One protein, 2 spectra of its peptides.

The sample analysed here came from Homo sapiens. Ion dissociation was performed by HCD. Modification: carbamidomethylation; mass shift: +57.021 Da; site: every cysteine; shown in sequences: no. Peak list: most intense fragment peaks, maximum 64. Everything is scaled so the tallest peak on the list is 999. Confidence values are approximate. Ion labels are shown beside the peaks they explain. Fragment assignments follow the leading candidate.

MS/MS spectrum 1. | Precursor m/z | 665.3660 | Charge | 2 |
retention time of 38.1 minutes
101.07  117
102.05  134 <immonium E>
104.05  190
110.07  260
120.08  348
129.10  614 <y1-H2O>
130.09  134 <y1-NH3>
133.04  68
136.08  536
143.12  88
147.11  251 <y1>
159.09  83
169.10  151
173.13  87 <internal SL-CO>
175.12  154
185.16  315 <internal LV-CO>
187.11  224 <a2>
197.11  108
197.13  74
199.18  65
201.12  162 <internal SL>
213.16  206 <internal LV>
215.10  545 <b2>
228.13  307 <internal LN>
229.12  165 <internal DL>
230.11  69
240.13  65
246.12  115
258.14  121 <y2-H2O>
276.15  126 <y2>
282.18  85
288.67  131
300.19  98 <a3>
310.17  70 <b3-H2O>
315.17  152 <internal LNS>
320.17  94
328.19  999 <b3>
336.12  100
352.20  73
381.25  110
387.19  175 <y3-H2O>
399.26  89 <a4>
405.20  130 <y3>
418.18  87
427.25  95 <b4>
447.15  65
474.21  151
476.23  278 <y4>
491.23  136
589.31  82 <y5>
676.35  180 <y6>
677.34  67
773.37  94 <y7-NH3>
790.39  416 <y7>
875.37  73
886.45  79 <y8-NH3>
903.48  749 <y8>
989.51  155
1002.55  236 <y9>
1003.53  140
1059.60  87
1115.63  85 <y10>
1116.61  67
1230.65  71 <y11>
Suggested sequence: VDLVLNSLAEEK, probability 0.99

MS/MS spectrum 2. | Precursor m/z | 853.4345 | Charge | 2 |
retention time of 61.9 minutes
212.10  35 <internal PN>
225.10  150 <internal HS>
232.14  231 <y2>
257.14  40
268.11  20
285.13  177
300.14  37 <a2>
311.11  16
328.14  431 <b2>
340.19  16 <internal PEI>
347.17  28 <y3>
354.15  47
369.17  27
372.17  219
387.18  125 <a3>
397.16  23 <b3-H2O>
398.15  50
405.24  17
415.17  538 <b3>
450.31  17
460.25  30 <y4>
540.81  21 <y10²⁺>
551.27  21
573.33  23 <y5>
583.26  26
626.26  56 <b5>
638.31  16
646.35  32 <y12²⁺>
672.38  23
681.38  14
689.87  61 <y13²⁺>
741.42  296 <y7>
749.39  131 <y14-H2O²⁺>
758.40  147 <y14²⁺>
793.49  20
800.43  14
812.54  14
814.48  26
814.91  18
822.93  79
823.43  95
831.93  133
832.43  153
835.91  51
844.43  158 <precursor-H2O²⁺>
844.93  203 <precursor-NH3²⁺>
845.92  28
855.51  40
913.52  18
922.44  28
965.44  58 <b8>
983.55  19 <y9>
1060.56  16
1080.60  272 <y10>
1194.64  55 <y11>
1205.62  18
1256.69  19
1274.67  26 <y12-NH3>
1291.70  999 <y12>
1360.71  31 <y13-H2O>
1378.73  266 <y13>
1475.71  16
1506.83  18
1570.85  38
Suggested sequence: (+43.01)-FHSPNPEIPALLDGR, probability 0.99

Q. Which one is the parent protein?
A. Fatty acid synthase (FASN, P49327).